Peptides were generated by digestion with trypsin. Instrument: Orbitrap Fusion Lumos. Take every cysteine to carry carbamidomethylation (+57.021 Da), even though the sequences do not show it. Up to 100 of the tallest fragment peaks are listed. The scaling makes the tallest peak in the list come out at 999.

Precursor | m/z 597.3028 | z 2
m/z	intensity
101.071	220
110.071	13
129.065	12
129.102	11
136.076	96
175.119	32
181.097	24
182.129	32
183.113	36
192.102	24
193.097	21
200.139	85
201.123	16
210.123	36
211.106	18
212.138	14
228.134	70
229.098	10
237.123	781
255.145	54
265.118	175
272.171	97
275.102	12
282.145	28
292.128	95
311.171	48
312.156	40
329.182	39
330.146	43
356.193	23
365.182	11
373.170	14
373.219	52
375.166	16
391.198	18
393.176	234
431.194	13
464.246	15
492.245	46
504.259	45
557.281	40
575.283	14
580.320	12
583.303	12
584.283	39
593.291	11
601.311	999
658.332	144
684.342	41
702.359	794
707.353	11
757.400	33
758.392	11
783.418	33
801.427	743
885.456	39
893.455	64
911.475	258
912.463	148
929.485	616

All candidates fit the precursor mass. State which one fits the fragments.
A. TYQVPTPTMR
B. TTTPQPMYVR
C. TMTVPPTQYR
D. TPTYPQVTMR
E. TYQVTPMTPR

The answer is E, TYQVTPMTPR.

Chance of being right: 0.99
Fragment assignments: y5 (601.311); y6 (702.359); a2 (237.123); y7 (801.427); y8 (929.485); y8-H2O (911.475); b3 (393.176); immonium Q (101.071); b2 (265.118); y8-NH3 (912.463); y2 (272.171); immonium Y (136.076); int(YQ) (292.128); int(QV-CO) (200.139); int(QV) (228.134); y2-NH3 (255.145); y3 (373.219); int(QVT-H2O) (311.171); b4 (492.245); y4 (504.259); int(TPM) (330.146); y6-H2O (684.342); y5-NH3 (584.283); int(QVT) (329.182); int(VT-H2O) (183.113); y7-H2O (783.418); y1 (175.119); y3-NH3 (356.193); int(YQV) (391.198); b3-H2O (375.166); int(VT) (201.123); a4 (464.246); b5-H2O (575.283); int(TPMT) (431.194); y5-H2O (583.303); b5 (593.291); a3 (365.182); int(PM) (229.098)